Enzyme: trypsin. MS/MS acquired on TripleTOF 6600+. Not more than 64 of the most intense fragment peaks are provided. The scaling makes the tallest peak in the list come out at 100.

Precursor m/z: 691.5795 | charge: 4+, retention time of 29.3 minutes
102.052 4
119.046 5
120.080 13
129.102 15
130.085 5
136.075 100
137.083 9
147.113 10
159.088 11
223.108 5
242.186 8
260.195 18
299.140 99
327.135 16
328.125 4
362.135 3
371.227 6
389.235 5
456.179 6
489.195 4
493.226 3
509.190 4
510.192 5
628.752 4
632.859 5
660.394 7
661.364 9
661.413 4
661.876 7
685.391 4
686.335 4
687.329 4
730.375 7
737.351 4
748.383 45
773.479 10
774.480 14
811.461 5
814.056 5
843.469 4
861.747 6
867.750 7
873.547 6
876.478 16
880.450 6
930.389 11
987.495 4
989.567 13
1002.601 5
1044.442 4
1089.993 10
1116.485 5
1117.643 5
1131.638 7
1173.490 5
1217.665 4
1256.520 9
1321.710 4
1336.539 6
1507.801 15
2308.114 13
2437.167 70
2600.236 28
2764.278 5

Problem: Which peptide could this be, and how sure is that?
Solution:
1. YYEVRDGEEDWGFQLKPFDEIK [99%]

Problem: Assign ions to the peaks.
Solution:
F immonium: 120.080
y1-H2O: 129.102
y1-NH3: 130.085
Y immonium: 136.075
y1: 147.113
y2-H2O: 242.186
y2: 260.195
a2: 299.140
b2: 327.135
y3-H2O: 371.227
y3: 389.235
b3: 456.179
internal PFDE: 489.195
b10²⁺: 628.752
y10²⁺: 632.859
y11²⁺: 661.364
p-NH3⁴⁺: 687.329
y6-H2O: 730.375
y6: 748.383
y7: 876.478
y8: 989.567
y9: 1117.643
b10: 1256.520
y11: 1321.710
y12: 1507.801
y19: 2308.114
y20: 2437.167
y21: 2600.236
Likely also present: YSEEVLSELLAK (2+), giving b4 509.190, y6 660.394, y7 773.479, y11 1217.665